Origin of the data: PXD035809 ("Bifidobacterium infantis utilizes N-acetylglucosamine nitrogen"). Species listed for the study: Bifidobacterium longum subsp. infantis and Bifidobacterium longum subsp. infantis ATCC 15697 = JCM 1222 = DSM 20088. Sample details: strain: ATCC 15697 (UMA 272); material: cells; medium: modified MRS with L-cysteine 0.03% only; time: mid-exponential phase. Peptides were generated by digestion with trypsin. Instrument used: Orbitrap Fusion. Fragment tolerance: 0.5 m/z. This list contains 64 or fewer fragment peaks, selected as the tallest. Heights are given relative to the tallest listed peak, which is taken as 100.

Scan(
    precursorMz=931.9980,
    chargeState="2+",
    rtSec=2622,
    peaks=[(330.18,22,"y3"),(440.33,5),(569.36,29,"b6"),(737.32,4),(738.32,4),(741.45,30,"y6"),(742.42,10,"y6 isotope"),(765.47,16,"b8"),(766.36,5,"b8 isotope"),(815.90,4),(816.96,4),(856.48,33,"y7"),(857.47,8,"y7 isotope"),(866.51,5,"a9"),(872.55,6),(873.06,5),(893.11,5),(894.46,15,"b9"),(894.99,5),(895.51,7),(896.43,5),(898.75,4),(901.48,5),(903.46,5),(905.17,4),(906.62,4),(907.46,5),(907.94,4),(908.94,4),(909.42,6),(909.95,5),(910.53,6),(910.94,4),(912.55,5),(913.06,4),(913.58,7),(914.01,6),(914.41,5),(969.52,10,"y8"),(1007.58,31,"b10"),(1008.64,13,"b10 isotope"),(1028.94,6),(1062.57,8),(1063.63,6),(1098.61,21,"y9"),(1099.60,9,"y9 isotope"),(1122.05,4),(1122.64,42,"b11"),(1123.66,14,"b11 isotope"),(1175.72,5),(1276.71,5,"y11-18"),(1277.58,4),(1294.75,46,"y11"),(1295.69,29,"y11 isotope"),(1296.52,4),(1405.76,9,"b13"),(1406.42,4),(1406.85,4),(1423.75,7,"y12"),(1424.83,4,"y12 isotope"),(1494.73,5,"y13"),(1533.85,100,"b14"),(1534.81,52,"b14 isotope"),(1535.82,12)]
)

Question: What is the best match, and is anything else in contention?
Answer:
#1 ALLAAEPVELDPWQPLT, probability 0.99

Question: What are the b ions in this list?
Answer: b6, b8, b9, b10, b11, b13 and b14.

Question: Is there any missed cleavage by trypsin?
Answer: Missed sites: 0.

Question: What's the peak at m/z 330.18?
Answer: That peak, m/z 330.18, is y3: the last 3 residues (PLT), charge 1+.

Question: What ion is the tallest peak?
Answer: m/z 1533.85 is labelled b14, which refers to the first 14 residues (ALLAAEPVELDPWQ), charge 1+.